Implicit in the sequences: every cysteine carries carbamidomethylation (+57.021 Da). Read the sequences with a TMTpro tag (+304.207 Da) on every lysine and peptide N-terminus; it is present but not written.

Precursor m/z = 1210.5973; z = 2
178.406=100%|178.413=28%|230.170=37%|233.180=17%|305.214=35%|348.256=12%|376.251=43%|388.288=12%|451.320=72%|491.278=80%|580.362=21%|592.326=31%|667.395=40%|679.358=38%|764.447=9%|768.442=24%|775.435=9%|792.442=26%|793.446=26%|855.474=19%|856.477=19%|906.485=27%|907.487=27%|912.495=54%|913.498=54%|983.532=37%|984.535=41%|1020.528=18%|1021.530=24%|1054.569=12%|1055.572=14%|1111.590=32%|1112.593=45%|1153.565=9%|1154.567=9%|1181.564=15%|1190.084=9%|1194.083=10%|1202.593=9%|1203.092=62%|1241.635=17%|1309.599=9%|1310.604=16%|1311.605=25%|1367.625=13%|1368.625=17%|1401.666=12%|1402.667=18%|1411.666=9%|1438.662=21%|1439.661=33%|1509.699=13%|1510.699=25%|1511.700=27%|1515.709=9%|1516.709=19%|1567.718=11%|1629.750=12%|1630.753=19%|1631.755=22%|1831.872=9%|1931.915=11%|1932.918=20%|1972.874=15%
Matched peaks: y_1 +K = 451.320, y_2 +E = 580.362, y_3 +S = 667.395, y_4 +T = 768.442, y_5 +S = 855.474, y_6 +G = 912.495, y_7 +A = 983.532, y_8 +A = 1054.569, y_9 +G = 1111.590, b_1 +A = 376.251, b_2 +D = 491.278, b_3 +T = 592.326, b_4 +S = 679.358, b_5 +L = 792.442, b_6 +N = 906.485, b_7 +N = 1020.528, b_9 +CE = 1309.599, a_1 = 348.256, a_5 = 764.447, cleaved tag = 305.214, b_5 isotope = 793.446, y_5 isotope = 856.477, b_6 isotope = 907.487, y_6 isotope = 913.498, y_7 isotope = 984.535, y_8 isotope = 1055.572
Candidate sequences:
1. ADTSLNNCEGAAGSTSEK | confident
Chemical formula: C85[13C]14H164N24[15N]4O39S | Calculated monoisotopic mass: 2419.1782 Da | Error: +0.8 ppm | Matched intensity: 51% | Backbone bonds with an ion: 16 of 17 | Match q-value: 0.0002 | Protein: AN1-type zinc finger protein 5 (ZFAND5, O76080) | Location: 69-86 | Order taken from the database: C8-E9

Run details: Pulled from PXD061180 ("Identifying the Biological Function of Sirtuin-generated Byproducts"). The sample analysed here came from Homo sapiens. Sample details: strain: HCT116; material: cell lysate; extract: soluble fraction after 48-58 °C heat gradient; multiplexed treatments: water control, O-acetyl-ADP-ribose, ADP-ribose, nicotinamide, NAD, AMP (1 mM each). Digestion enzyme: trypsin. The peptide ions were fragmented by HCD; the mass spectrometer was Orbitrap Fusion Lumos.